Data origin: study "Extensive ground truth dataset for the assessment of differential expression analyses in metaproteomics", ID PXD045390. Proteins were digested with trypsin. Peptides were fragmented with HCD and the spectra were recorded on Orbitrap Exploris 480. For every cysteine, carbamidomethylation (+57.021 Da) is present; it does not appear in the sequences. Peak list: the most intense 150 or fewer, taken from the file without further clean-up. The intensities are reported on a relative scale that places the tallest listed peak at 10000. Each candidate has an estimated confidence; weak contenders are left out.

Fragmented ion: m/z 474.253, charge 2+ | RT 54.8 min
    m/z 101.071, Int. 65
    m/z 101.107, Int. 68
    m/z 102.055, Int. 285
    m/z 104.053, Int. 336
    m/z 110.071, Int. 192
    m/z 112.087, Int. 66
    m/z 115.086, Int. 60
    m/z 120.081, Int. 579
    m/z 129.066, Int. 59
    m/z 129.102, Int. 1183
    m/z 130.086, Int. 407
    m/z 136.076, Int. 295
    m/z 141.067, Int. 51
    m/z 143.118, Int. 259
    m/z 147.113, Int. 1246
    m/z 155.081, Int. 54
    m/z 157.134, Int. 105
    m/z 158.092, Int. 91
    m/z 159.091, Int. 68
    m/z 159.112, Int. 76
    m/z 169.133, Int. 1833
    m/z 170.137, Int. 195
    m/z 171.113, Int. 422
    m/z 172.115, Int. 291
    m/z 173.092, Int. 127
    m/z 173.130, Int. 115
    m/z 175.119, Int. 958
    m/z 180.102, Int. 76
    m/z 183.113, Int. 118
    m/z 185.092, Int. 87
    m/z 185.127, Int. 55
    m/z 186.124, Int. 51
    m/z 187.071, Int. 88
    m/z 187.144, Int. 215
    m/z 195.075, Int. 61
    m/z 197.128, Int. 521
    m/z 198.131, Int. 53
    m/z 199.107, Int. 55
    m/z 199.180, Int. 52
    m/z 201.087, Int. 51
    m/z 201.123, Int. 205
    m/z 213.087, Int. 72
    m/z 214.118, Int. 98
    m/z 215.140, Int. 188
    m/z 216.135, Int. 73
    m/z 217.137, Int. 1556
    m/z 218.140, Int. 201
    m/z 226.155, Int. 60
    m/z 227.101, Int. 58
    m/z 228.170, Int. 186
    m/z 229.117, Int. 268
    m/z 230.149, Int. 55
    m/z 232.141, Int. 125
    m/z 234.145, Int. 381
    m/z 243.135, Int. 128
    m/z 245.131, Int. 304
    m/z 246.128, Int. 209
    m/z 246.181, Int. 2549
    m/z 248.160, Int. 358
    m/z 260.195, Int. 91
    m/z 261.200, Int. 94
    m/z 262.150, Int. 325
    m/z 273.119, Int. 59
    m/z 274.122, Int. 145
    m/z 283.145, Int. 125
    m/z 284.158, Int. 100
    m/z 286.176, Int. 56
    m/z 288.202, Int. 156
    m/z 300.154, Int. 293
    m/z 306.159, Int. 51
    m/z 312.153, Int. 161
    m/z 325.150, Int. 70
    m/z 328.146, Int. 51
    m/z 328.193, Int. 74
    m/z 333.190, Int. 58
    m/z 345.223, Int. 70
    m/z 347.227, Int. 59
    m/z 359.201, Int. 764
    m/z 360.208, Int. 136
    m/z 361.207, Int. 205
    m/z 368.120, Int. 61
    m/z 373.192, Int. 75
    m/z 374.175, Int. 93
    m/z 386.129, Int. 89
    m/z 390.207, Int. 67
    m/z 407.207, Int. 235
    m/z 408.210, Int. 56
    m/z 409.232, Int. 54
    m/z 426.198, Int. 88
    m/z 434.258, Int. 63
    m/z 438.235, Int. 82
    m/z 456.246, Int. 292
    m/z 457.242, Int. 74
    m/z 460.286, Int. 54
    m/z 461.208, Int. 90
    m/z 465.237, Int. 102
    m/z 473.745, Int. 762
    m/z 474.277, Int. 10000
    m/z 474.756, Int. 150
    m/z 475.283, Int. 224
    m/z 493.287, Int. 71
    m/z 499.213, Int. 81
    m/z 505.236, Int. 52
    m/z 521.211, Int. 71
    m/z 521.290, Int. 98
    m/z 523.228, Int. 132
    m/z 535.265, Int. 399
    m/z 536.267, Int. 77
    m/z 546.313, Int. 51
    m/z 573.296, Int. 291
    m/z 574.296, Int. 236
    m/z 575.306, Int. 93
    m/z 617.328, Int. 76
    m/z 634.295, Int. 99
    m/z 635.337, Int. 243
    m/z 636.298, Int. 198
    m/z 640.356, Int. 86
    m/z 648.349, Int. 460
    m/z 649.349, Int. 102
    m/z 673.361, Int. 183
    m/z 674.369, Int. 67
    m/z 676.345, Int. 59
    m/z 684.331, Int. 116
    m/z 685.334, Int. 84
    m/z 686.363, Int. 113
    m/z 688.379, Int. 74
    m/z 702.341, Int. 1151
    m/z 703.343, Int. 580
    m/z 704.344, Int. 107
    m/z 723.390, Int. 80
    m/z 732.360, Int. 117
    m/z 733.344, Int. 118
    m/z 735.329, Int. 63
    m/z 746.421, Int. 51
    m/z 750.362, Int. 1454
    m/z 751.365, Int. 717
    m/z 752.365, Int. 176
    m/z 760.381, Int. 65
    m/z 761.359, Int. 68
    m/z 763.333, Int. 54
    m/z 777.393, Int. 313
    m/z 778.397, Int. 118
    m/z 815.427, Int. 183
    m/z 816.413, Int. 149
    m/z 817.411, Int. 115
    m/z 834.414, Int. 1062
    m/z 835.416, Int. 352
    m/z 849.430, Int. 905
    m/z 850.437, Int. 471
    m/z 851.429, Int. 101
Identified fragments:
- y7, 834.41
- y1, 175.12
- y5, 648.35
- b2, 171.11
- y4, 535.27
- y7 isotope, 835.42
- imm(M), 104.05
- y6, 777.39
- b3, 300.15
- imm(E), 102.06
- a2, 143.12
- y3, 407.21
- y6 isotope, 778.40
- y5 isotope, 649.35
- y1-NH3, 158.09
- y4 isotope, 536.27
- imm(R-NH3), 112.09
- imm(Q), 101.07
- y3 isotope, 408.21
- y2, 306.16
Proposed peptide: LGELQTMR
Conf.: 99%
Next best: n/a
Formula: C39H70N12O13S
Intensity explained: 13%
Cleavages seen: 7 of 7
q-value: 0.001
Observed mass: 946.491 Da
Residues whose order the peaks leave open: none
Likely interfering peptide: CLVIGGDGR, 2+, precursor 473.74. Ions: y2 232.14, b2 274.12, b3 373.19, y5 461.21, y6 574.30, y7 673.36